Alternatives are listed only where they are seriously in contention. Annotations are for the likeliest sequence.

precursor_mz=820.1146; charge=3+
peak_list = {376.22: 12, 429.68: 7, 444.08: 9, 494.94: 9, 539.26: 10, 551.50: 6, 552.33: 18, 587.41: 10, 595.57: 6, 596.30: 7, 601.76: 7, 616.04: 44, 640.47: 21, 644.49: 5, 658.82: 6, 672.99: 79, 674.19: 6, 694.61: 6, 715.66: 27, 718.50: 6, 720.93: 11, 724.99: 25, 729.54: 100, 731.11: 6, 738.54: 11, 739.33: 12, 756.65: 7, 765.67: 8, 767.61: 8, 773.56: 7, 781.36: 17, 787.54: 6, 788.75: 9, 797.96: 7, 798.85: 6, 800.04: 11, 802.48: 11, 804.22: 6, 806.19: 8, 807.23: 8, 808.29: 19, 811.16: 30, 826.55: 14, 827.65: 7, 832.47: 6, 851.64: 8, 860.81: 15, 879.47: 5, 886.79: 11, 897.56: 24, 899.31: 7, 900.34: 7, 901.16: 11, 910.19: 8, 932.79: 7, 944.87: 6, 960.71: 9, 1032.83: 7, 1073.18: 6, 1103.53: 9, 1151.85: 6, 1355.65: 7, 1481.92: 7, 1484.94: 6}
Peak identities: {"y1 +K[TMT6plex]": 376.22, "y2 +Y": 539.26, "y3 +T": 640.47, "y4 +V": 739.33, "y5 +S": 826.55, "y6 +A": 897.56, "y11": 1355.65, "b6^2": 494.94, "b7 +D": 1103.53, "b7^2": 552.33, "b11^2": 724.99, "b12^2 +L": 781.36, "b14^2 +AS": 860.81, "b15^2 +V": 910.19, "b16^2 +T": 960.71, "y6-H2O": 879.47, "b10-H2O^2": 658.82, "b14-H2O^2": 851.64, "b15-H2O^2": 901.16, "y5+i": 827.65}
Candidate peptides:
1. [TMT6plex]-RFNLIDDSSGNLASVTYK[TMT6plex] | 99%
PTMs: a TMT 6/10/11-plex tag on the N-terminus and a TMT 6/10/11-plex tag on K18; Calculated monoisotopic mass: 2457.3269 Da; Precursor error: -2.0 ppm; Share of listed intensity explained: 30%; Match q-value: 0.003; Protein match: Sodium-dependent neutral amino acid transporter B(0)AT2 (SLC6A15, Q9H2J7); Location: 641-658; Species: Homo sapiens; Precursor neutral mass: 2457.322 Da; Order not shown by the fragments: R1-D6, S8-N11

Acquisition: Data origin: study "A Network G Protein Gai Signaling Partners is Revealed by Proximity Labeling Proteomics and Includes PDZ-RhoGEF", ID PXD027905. Material from Homo sapiens was analysed. Enzyme used for proteolysis: trypsin. The fragmentation method was CID, and the measurements were made on Orbitrap Fusion. The fragment scans are low resolution (about ±0.5 m/z).